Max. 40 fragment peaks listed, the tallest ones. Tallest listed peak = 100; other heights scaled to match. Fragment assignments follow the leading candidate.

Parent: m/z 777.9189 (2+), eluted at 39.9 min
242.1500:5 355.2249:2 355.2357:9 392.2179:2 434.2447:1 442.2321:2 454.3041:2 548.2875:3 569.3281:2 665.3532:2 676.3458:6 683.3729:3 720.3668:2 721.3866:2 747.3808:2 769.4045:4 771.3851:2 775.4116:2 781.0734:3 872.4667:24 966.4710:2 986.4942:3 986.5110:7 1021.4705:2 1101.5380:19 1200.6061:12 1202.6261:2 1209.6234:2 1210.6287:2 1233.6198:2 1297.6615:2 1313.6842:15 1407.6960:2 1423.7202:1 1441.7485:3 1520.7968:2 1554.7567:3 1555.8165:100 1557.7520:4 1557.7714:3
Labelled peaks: 872.47 y8, 1101.54 y10, 1313.68 y12, 1200.61 y11, 355.24 b3, 986.51 y9, 676.35 y6, 242.15 b2, 769.40 p-NH3++, 683.37 b6, 548.29 y5, 1441.75 y13, 454.30 b4, 569.33 b5, 442.23 internal IVDN, 775.41 y7, 434.24 y4
Plausible peptides:
  LQIVDNPVQNGMVK: almost certain, 99%
Modified residues: none
Chemical formula: C67H115N19O21S
Precursor error: -0.2 ppm
Intensity explained: 45%
Bonds covered: 10 of 13
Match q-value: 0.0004
Stretches of unproven order: G11-K14

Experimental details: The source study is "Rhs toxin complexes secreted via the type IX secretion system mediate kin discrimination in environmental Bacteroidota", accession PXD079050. Organism: Chryseobacterium nematophagum. Sample conditions: material: culture supernatant (secreted proteins); genotype: wild type; time: overnight culture; extract: TCA precipitation. Cleaved with trypsin. Analysis was carried out on timsTOF HT.